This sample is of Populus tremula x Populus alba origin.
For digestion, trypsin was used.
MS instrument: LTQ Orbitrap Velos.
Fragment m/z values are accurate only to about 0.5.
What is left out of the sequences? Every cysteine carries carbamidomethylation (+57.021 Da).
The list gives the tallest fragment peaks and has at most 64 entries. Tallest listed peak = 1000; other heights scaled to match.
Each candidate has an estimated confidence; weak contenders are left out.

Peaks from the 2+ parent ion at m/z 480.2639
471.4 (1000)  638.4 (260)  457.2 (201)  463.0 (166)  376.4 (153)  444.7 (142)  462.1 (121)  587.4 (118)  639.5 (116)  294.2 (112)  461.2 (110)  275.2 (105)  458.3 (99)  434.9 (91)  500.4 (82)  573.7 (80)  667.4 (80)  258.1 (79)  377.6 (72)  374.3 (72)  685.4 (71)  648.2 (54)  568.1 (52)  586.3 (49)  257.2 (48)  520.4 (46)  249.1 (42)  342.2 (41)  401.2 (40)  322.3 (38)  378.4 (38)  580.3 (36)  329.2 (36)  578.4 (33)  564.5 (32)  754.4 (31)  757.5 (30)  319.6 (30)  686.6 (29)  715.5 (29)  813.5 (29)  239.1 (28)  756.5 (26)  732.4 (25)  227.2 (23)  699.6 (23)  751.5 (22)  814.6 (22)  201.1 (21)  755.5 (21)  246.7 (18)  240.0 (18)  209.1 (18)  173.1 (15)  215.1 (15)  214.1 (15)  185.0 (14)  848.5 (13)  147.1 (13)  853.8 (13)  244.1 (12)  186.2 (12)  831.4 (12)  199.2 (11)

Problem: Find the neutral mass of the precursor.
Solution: 958.513 Da = 2 × (m/z − 1.00728).

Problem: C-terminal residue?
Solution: K, that is, lysine.

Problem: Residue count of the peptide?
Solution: It contains 8 residues.

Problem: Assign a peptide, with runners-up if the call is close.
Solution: [-17.0265]-QPIYTVQK - 0.99

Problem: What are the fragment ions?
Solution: 209.1 b2, 257.2 y2-H2O, 258.1 y2-NH3, 275.2 y2, 294.2 a3, 322.3 b3, 374.3 y3, 376.4 y6(2+), 457.2 a4 or y4-H2O, 471.4 p-H2O(2+), 586.3 b5, 638.4 y5, 639.5 y5 M+1, 667.4 b6-H2O, 685.4 b6, 686.6 b6 M+1, 751.5 y6, 813.5 b7

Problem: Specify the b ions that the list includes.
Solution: b2, b3, b5, b6 and b7.

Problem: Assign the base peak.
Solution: You are looking at p-H2O(2+) at m/z 471.4, which corresponds to the whole peptide after loss of water.

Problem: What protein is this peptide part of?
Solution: LysM domain-containing protein (POPTR_004G183500, A0A2K2AWN1, Populus trichocarpa), residues 139 to 146; it is shared, with other genes numbering 5.

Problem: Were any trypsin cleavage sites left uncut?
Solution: Missed cleavages: none.